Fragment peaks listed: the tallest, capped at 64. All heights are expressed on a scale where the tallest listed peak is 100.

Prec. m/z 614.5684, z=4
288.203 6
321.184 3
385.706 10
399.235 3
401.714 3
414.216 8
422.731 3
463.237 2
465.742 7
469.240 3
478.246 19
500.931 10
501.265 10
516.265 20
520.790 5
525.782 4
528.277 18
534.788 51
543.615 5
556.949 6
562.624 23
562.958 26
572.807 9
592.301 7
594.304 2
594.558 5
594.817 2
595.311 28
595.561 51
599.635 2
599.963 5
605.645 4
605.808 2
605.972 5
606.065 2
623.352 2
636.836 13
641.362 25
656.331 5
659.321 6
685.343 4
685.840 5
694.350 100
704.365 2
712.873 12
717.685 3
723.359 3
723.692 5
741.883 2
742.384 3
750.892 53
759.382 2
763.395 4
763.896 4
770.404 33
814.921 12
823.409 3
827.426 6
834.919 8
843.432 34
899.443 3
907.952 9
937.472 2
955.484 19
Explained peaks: y2 +LR at 288.20, y6++ at 401.71, y7++ +Q at 465.74, y8++ +T at 516.27, y9++ +L at 572.81, y10++ +Q at 636.84, y11++ +D at 694.35, y11+++ at 463.24, y12++ +L at 750.89, y12+++ at 500.93, y13++ +Q at 814.92, y13+++ at 543.62, y14++ +G at 843.43, y14+++ at 562.62, y15++ +E at 907.95, b3 +RIE at 399.24, b4 +E at 528.28, b5 +L at 641.36, b5++ at 321.18, b6 +E at 770.40, b6++ at 385.71, b7 +G at 827.43, b7++ at 414.22, b8 +Q at 955.48, b8++ at 478.25, b9++ +L at 534.79, b10++ +D at 592.30, b11++ +Q at 656.33, b12++ +L at 712.87, b13++ +T at 763.40, b18+++ at 723.36, y11-H2O++ at 685.34, y11-NH3++ at 685.84, y12-H2O++ at 741.88, y12-NH3++ at 742.38, y14-NH3++ at 834.92, y15-NH3++ at 899.44, b5-H2O at 623.35, b8-H2O at 937.47, b8-H2O++ at 469.24, b9-H2O++ at 525.78, b12-NH3++ at 704.37, y12+++ isotope at 501.27, y14+++ isotope at 562.96, b18+++ isotope at 723.69, b13++ isotope at 763.90
Best match: RIEELEGQLDQLTQENRDLR, probability 99%
Precursor mass error: -0.7 ppm
Explained intensity: 82%
Bond coverage: 13 of 19
Source protein: IQ motif and SEC7 domain-containing protein 2 (Iqsec2, Q5DU25)
Species: Mus musculus
Precursor neutral mass: 2454.244 Da
Order not shown by the fragments: R1-E3, E15-D18, L19-R20

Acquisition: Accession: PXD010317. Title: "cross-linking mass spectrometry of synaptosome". The specimen is from Mus musculus. Sample conditions: run type: fraction series; strain: C57BL/6; material: hippocampus; extract: synaptosome fraction; treatment: DSSO cross-linking; fraction: SCX fraction 19. Digestion: trypsin. Spectra were recorded on LTQ Orbitrap Elite using CID fragmentation.